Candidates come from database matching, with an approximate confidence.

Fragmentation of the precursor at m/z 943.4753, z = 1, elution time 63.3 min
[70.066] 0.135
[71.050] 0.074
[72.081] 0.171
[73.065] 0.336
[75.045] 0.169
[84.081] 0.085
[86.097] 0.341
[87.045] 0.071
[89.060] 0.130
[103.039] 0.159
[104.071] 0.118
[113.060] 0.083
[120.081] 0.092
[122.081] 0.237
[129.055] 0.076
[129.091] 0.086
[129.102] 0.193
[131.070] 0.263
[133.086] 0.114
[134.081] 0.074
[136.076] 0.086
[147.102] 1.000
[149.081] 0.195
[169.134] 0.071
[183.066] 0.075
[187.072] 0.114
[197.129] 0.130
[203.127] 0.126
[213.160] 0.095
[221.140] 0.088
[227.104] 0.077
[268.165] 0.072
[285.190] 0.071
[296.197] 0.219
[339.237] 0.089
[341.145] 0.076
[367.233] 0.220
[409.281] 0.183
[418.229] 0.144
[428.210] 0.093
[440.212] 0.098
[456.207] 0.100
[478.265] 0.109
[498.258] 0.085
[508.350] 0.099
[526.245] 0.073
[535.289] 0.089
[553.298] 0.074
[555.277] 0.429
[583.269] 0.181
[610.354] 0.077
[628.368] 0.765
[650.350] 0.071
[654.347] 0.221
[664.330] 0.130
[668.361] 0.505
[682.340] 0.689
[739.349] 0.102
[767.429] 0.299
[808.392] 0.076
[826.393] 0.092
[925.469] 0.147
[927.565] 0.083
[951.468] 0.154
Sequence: GEEPLGVGSV
Assignment confidence: 99%
Modifications: none
Formula: C40H66N10O16
Cleavages seen: 7 of 9
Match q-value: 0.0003
Protein: Histidine--tRNA ligase, cytoplasmic (HARS1, P12081)
Residues: 348-357
Protein's organism: Homo sapiens
Residues whose order the peaks leave open: G1-E2, P4-L5
Marked peaks:
* 628.368 = y_7
* 682.340 = b_7
* 555.277 = a_6
* 86.097 = immonium L/I
* 654.347 = a_7
* 367.233 = PLGV internal
* 583.269 = b_6
* 72.081 = immonium V
* 925.469 = p-H2O
* 418.229 = y_5
* 70.066 = immonium P
* 664.330 = b_7-H2O
* 187.072 = b_2
* 739.349 = b_8
* 826.393 = b_9
* 498.258 = a_5
* 610.354 = y_7-H2O
* 808.392 = b_9-H2O
* 526.245 = b_5
* 268.165 = PLG internal

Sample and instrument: The sample was prepared from Homo sapiens. The study asks how the aminopeptidase ERAP2 shapes the peptide repertoire presented by HLA-B*40:02, an MHC class I allele linked to ankylosing spondylitis. HLA-B*40:02-bound peptides from wild-type and CRISPR ERAP2-knockout C1R-B*40:02 transfectant cells were compared by label-free quantitative LC-MS/MS, with three independent preparations per cell line. Conditions of this sample: strain: HMy2.C1R transfected with HLA-B*40:02; material: B lymphoblastoid cells; extract: HLA class I-bound peptides (W6/32 immunoaffinity, acid elution). A protease was not used on the sample before the peptides were measured. Instrument and fragmentation method: Q Exactive, HCD.